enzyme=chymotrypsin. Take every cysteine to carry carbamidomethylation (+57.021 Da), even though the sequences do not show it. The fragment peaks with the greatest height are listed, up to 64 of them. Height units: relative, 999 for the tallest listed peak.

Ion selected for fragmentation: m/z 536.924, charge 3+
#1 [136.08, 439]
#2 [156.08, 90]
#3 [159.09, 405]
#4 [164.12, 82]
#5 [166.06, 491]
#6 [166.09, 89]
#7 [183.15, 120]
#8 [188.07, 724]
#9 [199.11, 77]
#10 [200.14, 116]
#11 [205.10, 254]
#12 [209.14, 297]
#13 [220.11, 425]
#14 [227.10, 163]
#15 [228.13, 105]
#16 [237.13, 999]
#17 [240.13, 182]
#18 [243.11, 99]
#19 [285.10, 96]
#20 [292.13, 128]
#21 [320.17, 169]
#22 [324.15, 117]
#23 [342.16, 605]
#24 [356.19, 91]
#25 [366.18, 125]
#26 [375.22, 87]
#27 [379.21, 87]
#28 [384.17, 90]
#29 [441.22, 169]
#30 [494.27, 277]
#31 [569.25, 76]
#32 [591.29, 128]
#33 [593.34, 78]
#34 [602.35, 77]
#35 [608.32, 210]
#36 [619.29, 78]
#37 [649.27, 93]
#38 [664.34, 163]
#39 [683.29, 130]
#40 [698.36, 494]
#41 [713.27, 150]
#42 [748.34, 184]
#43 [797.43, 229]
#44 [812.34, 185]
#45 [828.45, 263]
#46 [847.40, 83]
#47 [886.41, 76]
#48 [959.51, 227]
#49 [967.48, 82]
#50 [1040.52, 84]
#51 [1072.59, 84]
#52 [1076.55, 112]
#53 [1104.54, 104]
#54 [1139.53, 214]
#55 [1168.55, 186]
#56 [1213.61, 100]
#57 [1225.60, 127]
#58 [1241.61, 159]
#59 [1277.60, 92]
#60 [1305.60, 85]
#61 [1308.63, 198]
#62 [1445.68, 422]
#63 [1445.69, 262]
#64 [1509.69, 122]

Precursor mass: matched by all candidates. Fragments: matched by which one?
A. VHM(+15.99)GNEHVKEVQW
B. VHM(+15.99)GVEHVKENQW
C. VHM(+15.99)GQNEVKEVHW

C: VHM(+15.99)GQNEVKEVHW.

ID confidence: 0.99
Fragment ions: 205.10 [y1] | 342.16 [y2] | 441.22 [y3] | 698.36 [y5] | 797.43 [y6] | 1040.52 [y8] | 1225.60 [y10] | 1509.69 [y12] | 237.13 [b2] | 384.17 [b3] | 569.25 [b5] | 683.29 [b6] | 812.34 [b7] | 1168.55 [b10] | 324.15 [y2-H2O] | 1308.63 [y11-CH4SO] | 1445.69 [y12-CH4SO] | 320.17 [b3-CH4SO] | 619.29 [b6-CH4SO] | 748.34 [b7-CH4SO] | 847.40 [b8-CH4SO] | 1104.54 [b10-CH4SO] | 209.14 [a2] | 366.18 [internal EVH] | 494.27 [internal KEVH] | 159.09 [Imm-W]